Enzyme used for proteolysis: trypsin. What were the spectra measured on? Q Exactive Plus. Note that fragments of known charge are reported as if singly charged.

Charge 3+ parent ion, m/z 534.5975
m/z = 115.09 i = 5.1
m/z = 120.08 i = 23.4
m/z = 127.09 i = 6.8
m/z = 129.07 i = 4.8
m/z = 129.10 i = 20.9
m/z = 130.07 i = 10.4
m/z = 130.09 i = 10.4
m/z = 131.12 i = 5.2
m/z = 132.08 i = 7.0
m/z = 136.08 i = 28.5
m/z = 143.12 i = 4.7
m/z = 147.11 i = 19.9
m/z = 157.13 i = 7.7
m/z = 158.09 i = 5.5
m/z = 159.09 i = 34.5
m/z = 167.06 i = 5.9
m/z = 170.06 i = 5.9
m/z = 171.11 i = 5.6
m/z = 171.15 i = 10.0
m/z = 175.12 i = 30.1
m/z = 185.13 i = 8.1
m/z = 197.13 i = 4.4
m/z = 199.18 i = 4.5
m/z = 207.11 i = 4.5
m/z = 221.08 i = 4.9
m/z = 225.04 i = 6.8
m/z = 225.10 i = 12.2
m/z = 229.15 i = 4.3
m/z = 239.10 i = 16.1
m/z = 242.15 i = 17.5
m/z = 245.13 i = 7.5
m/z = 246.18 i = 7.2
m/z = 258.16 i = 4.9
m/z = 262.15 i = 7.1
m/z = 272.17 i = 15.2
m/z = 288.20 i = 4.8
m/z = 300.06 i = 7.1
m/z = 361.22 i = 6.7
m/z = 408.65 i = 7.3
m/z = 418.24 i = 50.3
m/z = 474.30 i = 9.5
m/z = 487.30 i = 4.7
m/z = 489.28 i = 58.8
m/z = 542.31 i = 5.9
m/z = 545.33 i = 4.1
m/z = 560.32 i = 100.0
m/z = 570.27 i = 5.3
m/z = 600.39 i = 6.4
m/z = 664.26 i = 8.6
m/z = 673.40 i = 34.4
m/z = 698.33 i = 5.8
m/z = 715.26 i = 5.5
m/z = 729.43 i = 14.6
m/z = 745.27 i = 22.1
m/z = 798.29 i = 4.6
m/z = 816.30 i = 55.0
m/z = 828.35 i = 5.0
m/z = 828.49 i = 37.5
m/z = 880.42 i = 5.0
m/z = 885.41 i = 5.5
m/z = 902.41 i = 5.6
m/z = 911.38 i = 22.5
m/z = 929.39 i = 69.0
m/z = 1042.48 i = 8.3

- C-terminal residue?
  R, that is, arginine.

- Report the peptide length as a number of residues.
  Residue count: 15.

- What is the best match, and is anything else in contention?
  TPPC[Carbamidomethyl]C[Carbamidomethyl]EALIAAGVSR [very high]

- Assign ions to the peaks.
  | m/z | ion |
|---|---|
| 175.12 | y1 |
| 262.15 | y2 |
| 361.22 | y3 |
| 418.24 | y4 |
| 489.28 | y5 |
| 560.32 | y6 |
| 673.40 | y7 |
| 745.27 | b6 |
| 816.30 | b7 |
| 929.39 | b8 |
| 1042.48 | b9 |
| 158.09 | y1-NH3 |
| 245.13 | y2-NH3 |
| 542.31 | y6-H2O |
| 798.29 | b7-H2O |
| 911.38 | b8-H2O |
| 171.11 | a2 |
| 129.07 | internal-AG |
| 157.13 | internal-AL-CO |
| 185.13 | internal-AL |
| 715.26 | internal-PPC[Carbamidomethyl]C[Carbamidomethyl]EA |

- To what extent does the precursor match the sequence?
  theoretical_mz=534.5973; error=+0.3 ppm.